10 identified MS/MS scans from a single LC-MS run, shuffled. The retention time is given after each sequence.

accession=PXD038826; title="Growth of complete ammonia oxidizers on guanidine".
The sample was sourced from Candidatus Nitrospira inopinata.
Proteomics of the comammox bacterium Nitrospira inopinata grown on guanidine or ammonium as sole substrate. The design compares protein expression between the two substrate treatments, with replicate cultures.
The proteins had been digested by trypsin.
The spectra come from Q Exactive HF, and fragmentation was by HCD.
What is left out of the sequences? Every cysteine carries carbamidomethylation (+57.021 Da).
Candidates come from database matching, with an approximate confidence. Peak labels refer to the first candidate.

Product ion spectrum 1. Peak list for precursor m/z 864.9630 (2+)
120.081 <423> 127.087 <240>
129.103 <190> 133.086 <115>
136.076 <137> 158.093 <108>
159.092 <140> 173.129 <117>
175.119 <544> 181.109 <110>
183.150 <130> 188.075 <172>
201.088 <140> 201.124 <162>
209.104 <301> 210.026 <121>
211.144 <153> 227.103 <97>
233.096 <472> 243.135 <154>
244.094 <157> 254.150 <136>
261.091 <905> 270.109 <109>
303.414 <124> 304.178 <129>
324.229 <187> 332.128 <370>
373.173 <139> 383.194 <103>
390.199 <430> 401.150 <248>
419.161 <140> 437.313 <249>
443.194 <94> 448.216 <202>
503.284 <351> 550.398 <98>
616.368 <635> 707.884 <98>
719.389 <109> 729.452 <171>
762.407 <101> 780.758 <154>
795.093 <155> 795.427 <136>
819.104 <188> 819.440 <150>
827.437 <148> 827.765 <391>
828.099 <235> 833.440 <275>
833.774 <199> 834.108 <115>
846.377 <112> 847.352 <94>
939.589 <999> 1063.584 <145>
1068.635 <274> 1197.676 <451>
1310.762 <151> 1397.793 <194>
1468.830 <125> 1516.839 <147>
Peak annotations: y3 at 390.199; y4 at 503.284; y5 at 616.368; y6 at 729.452; y8 at 939.589; y9 at 1068.635; y10 at 1197.676; y11 at 1310.762; y12 at 1397.793; y13 at 1468.830; b2 at 261.091; b3 at 332.128; b4 at 419.161; y1-H2O at 129.103; y3-NH3 at 373.173; b4-H2O at 401.150; a2 at 233.096; internal SL-CO at 173.129; internal PL-CO at 183.150; internal EA at 201.088; internal SL at 201.124; internal PL at 211.144; internal EP at 227.103; internal LE at 243.135; internal NE at 244.094; internal PLI at 324.229; internal PLIL at 437.313; internal PLILI at 550.398
Likeliest peptide: MEASLEEPLILINEK
Confidence: secure
Not ruled out: none close
Elution time: 55.1 minutes

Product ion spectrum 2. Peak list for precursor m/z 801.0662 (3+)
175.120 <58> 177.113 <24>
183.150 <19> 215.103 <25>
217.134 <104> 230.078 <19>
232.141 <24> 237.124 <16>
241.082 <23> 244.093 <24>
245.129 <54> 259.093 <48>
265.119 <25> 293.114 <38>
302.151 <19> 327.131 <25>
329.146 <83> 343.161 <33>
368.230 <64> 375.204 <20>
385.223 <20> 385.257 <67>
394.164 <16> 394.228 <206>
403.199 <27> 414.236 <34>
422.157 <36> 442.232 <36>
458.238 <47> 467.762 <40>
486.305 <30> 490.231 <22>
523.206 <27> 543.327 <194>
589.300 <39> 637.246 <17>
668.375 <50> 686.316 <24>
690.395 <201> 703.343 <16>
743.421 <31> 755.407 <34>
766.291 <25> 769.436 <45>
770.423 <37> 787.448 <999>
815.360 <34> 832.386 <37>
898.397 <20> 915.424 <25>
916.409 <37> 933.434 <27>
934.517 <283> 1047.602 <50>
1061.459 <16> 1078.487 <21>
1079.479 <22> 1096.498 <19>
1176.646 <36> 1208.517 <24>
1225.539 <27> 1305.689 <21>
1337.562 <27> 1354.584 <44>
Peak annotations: y1 at 175.120; y3 at 385.257; y4 at 486.305; y5 at 543.327; y6 at 690.395; y7 at 787.448; y7++ at 394.228; y8 at 934.517; y8++ at 467.762; y9 at 1047.602; y10 at 1176.646; y11 at 1305.689; b2 at 215.103; b3 at 329.146; b4 at 442.232; b5 at 589.300; b6 at 703.343; b7 at 832.386; b8 at 933.434; b9 at 1096.498; b10 at 1225.539; b11 at 1354.584; y3-NH3 at 368.230; y7-H2O at 769.436; y7-NH3 at 770.423; y7-H2O++ at 385.223; b6-NH3 at 686.316; b7-NH3 at 815.360; b8-H2O at 915.424; b8-NH3 at 916.409; b9-H2O at 1078.487; b9-NH3 at 1079.479; b10-NH3 at 1208.517; b11-NH3 at 1337.562; a4 at 414.236; internal FP-CO at 217.134; internal DN at 230.078; internal TY-CO at 237.124; internal EE-H2O at 241.082; internal NE at 244.093; internal FP at 245.129; internal EE at 259.093; internal TY at 265.119; internal YE at 293.114; internal PFG at 302.151; internal DNL at 343.161; internal NLF at 375.204; internal ETY at 394.164; internal PFGT at 403.199; internal YEE at 422.157; internal DNLF at 490.231; internal ETYE at 523.206
Likeliest peptide: VDNLFNETYEEIFPFGTPIR
Confidence: secure
Not ruled out: none close
Elution time: 76.6 minutes

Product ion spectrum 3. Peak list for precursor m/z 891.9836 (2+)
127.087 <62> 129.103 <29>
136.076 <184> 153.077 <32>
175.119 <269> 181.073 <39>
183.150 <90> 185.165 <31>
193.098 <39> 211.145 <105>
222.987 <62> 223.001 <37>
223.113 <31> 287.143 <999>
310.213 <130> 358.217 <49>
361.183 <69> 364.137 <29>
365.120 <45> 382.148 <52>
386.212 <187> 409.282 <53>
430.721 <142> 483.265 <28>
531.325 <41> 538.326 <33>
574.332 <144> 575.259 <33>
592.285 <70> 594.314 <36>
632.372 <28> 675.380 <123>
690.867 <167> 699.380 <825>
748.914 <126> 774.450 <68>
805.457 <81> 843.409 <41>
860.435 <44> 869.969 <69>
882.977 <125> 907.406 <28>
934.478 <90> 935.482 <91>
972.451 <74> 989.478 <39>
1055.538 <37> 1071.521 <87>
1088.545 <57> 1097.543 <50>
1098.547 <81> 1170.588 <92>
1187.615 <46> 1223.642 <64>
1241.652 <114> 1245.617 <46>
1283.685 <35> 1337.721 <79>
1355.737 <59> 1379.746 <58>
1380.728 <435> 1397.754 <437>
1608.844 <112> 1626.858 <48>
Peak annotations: y1 at 175.119; y3 at 361.183; y7 at 860.435; y7++ at 430.721; y8 at 989.478; y9 at 1088.545; y10 at 1187.615; y10++ at 594.314; y12 at 1397.754; y12++ at 699.380; y13++ at 748.914; y14++ at 805.457; b2 at 287.143; b3 at 386.212; b4 at 483.265; b14 at 1608.844; y7-NH3 at 843.409; y8-NH3 at 972.451; y9-NH3 at 1071.521; y10-NH3 at 1170.588; y11-NH3 at 1283.685; y12-H2O at 1379.746; y12-NH3 at 1380.728; y12-NH3++ at 690.867; a3 at 358.217; precursor-H2O++ at 882.977; internal PI-CO at 183.150; internal PI at 211.145; internal LVP at 310.213; internal VPIV at 409.282; internal PIVVE at 538.326
Likeliest peptide: [Acetyl]-MLVPIVVEQTNRGER
Confidence: secure
Not ruled out: none close
Elution time: 54.3 minutes

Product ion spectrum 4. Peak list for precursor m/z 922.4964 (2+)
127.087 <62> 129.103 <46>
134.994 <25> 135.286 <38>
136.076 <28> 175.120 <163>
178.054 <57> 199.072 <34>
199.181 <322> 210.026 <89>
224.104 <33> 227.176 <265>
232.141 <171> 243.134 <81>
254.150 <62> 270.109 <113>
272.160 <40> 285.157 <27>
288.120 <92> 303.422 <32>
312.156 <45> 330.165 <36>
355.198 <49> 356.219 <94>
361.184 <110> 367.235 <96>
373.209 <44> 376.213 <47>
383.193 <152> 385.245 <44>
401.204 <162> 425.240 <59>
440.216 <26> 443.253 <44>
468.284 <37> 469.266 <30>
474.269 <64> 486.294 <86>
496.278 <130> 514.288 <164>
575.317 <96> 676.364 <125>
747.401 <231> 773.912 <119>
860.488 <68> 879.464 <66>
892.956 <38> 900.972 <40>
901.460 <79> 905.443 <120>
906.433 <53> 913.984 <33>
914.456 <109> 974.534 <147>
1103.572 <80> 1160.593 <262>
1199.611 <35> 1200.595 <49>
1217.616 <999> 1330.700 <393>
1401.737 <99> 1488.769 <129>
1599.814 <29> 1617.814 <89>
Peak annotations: y1 at 175.120; y2 at 232.141; y3 at 361.184; y4 at 474.269; y5 at 575.317; y6 at 676.364; y7 at 747.401; y8 at 860.488; y9 at 974.534; y10 at 1103.572; y11 at 1160.593; y12 at 1217.616; y13 at 1330.700; y14 at 1401.737; y15 at 1488.769; y16 at 1617.814; b2 at 227.176; b3 at 356.219; b4 at 443.253; b5 at 514.288; y12-H2O at 1199.611; y12-NH3 at 1200.595; y16-H2O at 1599.814; b4-H2O at 425.240; b5-H2O at 496.278; a2 at 199.181; a5 at 486.294; precursor-NH3++ at 913.984; internal IE at 243.134; internal SAI-H2O at 254.150; internal ESA-H2O at 270.109; internal SAI at 272.160; internal ESA at 288.120; internal IES-H2O at 312.156; internal IES at 330.165; internal IESA at 401.204
Likeliest peptide: IIESAIGGENIATTIEGR
Confidence: secure
Not ruled out: none close
Elution time: 44.6 minutes

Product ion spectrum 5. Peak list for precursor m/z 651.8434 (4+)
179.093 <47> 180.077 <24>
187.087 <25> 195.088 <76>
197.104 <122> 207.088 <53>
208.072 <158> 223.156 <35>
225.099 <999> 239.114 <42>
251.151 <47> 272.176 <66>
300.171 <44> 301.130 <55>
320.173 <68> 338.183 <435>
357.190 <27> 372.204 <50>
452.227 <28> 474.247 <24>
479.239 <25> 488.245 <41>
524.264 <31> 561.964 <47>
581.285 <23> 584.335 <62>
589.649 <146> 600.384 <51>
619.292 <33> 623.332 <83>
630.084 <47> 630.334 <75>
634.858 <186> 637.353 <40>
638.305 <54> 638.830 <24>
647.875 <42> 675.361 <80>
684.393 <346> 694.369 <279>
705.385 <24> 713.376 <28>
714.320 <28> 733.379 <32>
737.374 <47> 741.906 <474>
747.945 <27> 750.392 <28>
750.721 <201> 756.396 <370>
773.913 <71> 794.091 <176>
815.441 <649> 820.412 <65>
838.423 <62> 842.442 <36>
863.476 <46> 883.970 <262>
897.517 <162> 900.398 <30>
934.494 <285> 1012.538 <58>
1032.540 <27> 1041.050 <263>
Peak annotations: y5 at 600.384; y8 at 897.517; y11++ at 584.335; y12++ at 634.858; y13++ at 684.393; y14++ at 741.906; y15++ at 815.441; y16++ at 883.970; y16+++ at 589.649; y17++ at 934.494; y17+++ at 623.332; y19++ at 1012.538; y19+++ at 675.361; y20++ at 1041.050; y20+++ at 694.369; y21+++ at 756.396; y22+++ at 794.091; y23++++ at 630.084; b2 at 225.099; b3 at 338.183; b4 at 524.264; b5 at 581.285; b6 at 638.305; b7 at 737.374; b8 at 838.423; b9++ at 488.245; b11++ at 619.292; y3-NH3 at 357.190; y20-NH3++ at 1032.540; b2-H2O at 207.088; b3-H2O at 320.173; b8-H2O at 820.412; b9-H2O++ at 479.239; a2 at 197.104; internal HL-CO at 223.156; internal TH at 239.114; internal HL at 251.151; internal LW-CO at 272.176; internal LW at 300.171; internal WGG at 301.130; y23++++ iso1 at 630.334
Likeliest peptide: SHLWGGVTHFDVTGGRPAELIAQR
Confidence: secure
Not ruled out: none close
Elution time: 39.8 minutes

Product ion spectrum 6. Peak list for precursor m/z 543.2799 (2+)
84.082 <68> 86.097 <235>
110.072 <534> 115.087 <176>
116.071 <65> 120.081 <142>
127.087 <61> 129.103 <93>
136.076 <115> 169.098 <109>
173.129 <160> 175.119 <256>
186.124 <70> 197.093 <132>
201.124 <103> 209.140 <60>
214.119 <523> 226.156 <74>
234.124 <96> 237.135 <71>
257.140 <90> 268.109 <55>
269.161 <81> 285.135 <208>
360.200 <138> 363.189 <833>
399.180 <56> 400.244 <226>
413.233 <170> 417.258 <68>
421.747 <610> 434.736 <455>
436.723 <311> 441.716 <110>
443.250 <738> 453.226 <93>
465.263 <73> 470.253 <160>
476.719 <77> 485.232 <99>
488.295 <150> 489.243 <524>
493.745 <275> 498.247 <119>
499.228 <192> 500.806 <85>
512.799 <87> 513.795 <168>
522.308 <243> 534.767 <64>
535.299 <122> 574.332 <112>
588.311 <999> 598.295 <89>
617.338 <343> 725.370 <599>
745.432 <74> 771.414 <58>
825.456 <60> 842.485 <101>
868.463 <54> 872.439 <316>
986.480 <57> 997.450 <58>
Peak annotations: y1 at 175.119; y3 at 360.200; y4 at 489.243; y5 at 588.311; y6 at 725.370; y6++ at 363.189; y7 at 872.439; y7++ at 436.723; y8 at 986.480; y8++ at 493.745; b2 at 214.119; b4 at 498.247; y8-NH3++ at 485.232; b2-NH3 at 197.093; a2 at 186.124; a4 at 470.253; precursor-NH3++ at 534.767; internal HV-CO at 209.140; internal HV at 237.135; internal FH-CO at 257.140; internal FH at 285.135; internal NFH at 399.180; immonium H at 110.072; immonium F at 120.081
Likeliest peptide: VNFHVENAR
Confidence: secure
Not ruled out: none close
Elution time: 14.6 minutes

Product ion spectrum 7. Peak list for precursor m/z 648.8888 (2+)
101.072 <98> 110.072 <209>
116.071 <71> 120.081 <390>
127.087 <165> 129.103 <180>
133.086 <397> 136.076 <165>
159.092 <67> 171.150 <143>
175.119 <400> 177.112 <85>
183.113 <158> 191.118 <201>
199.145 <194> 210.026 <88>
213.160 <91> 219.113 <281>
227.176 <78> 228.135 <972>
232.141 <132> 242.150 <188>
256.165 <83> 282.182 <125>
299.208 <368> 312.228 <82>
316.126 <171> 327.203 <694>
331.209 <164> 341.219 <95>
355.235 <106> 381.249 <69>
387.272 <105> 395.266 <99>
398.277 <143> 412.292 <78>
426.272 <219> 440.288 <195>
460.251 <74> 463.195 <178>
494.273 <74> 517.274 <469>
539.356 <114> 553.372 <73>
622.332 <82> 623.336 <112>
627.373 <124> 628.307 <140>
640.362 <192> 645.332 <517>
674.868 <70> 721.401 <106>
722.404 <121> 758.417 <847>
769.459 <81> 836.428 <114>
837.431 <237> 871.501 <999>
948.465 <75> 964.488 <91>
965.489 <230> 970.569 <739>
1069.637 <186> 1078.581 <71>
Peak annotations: y1 at 175.119; y2 at 232.141; y3 at 331.209; y4 at 460.251; y5 at 517.274; y6 at 645.332; y7 at 758.417; y8 at 871.501; y9 at 970.569; y10 at 1069.637; b3 at 228.135; b4 at 327.203; b5 at 426.272; b6 at 539.356; y6-NH3 at 628.307; a2 at 101.072; a4 at 299.208; a5 at 398.277; internal VV-CO at 171.150; internal VV at 199.145; internal VL at 213.160; internal LL at 227.176; internal LQ at 242.150; internal GVV at 256.165; internal VVL at 312.228; internal LLQ at 355.235
Likeliest peptide: AGVVVLLQGEVGR
Confidence: secure
Not ruled out: none close
Elution time: 42.4 minutes

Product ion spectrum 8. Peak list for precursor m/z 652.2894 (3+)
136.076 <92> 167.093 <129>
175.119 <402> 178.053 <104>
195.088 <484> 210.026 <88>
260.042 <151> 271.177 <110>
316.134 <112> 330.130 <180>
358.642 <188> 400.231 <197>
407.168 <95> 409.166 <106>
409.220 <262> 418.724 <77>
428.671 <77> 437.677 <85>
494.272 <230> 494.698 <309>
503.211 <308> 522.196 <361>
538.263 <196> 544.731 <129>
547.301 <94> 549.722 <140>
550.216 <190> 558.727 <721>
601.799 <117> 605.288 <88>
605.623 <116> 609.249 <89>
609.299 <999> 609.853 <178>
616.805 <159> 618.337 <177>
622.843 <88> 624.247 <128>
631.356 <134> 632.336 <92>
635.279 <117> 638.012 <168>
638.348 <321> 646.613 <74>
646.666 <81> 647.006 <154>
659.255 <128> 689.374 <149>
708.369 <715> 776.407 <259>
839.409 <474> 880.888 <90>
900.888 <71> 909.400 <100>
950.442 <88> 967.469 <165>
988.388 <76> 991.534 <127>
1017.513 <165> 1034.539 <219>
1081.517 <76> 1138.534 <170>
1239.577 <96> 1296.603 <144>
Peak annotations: y1 at 175.119; y3 at 409.220; y4 at 538.263; y5 at 609.299; y6 at 708.369; y7 at 839.409; y8 at 967.469; y9 at 1081.517; y10 at 1138.534; y11 at 1239.577; y12 at 1296.603; y16++ at 880.888; y17++ at 909.400; b2 at 195.088; b4 at 407.168; b5 at 522.196; b6 at 659.255; b6++ at 330.130; b7++ at 358.642; b8++ at 409.166; b9++ at 437.677; b10 at 988.388; b10++ at 494.698; b11++ at 558.727; b12++ at 624.247; y8-NH3 at 950.442; y17-NH3++ at 900.888; b9-H2O++ at 428.671; b11-H2O++ at 549.722; b11-NH3++ at 550.216; a2 at 167.093; precursor-NH3+++ at 646.613; immonium Y at 136.076
Likeliest peptide: HGPDDHGTGNQMVAEYAR
Confidence: secure
Not ruled out: none close
Elution time: 17.7 minutes

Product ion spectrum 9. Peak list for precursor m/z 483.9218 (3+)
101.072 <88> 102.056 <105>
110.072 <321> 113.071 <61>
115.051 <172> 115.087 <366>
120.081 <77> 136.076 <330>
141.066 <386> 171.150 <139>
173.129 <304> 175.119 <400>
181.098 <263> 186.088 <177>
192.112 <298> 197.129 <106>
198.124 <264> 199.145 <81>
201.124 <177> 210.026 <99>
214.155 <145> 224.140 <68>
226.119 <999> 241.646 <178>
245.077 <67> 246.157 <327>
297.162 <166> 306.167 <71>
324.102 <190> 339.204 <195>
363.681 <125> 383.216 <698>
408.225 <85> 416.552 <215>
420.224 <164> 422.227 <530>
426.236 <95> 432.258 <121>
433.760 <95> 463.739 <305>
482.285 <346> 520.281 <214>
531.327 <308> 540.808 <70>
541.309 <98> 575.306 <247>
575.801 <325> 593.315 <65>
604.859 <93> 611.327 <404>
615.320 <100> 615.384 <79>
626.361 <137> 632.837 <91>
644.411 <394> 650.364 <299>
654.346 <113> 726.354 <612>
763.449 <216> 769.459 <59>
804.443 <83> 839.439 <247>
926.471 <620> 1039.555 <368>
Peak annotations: y1 at 175.119; y2 at 246.157; y3 at 383.216; y3++ at 192.112; y4 at 482.285; y4++ at 241.646; y5 at 611.327; y5++ at 306.167; y6 at 726.354; y6++ at 363.681; y7++ at 420.224; y8 at 926.471; y8++ at 463.739; y9 at 1039.555; y9++ at 520.281; y11++ at 632.837; y11+++ at 422.227; b2 at 115.051; b3 at 186.088; y5-H2O++ at 297.162; y10-H2O++ at 575.306; y10-NH3++ at 575.801; internal LS-CO at 173.129; internal PQ-CO at 198.124; internal LS at 201.124; internal PQ at 226.119; internal DE at 245.077; internal PQL at 339.204; internal PQLS at 426.236; internal PQLSLD at 654.346; immonium Q at 101.072; immonium E at 102.056; immonium H at 110.072
Likeliest peptide: GGAPQLSLDEVHAR
Confidence: secure
Not ruled out: none close
Elution time: 26.1 minutes

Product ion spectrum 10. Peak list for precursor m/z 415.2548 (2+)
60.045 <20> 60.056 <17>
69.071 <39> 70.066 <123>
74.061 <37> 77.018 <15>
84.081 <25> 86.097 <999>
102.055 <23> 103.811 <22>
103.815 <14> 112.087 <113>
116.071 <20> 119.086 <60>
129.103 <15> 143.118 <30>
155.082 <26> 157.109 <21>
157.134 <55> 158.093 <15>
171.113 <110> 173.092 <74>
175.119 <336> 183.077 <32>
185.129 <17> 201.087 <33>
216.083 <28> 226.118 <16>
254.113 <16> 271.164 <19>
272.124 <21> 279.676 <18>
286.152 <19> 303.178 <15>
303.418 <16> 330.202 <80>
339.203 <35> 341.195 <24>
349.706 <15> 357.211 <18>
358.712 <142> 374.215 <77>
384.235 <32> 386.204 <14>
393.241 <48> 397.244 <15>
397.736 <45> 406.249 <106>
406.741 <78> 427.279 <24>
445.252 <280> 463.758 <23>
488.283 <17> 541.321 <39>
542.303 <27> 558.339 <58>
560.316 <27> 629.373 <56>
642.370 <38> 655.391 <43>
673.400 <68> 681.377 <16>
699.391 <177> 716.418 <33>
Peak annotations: y1 at 175.119; y4++ at 279.676; y5++ at 330.202; y6 at 716.418; y6++ at 358.712; b2 at 171.113; b4 at 386.204; b6 at 655.391; y1-H2O at 157.109; y1-NH3 at 158.093; y3-NH3 at 427.279; y4-NH3 at 541.321; y4-NH3++ at 271.164; y5-NH3 at 642.370; y6-NH3 at 699.391; y6-H2O++ at 349.706; a2 at 143.118; precursor-H2O++ at 406.249; precursor-NH3++ at 406.741; internal NLR at 384.235; immonium T at 74.061; immonium L/I at 86.097; immonium R-NH3 at 112.087
Likeliest peptide: IGTNLRR
Confidence: secure
Not ruled out: none close
Probably mixed in: EAAIAAQR (2+, m/z 415.23): b2 at 201.087; b3 at 272.124; y2 at 303.178; y3 at 374.215; y4 at 445.252; y5 at 558.339; y6 at 629.373
Elution time: 10.4 minutes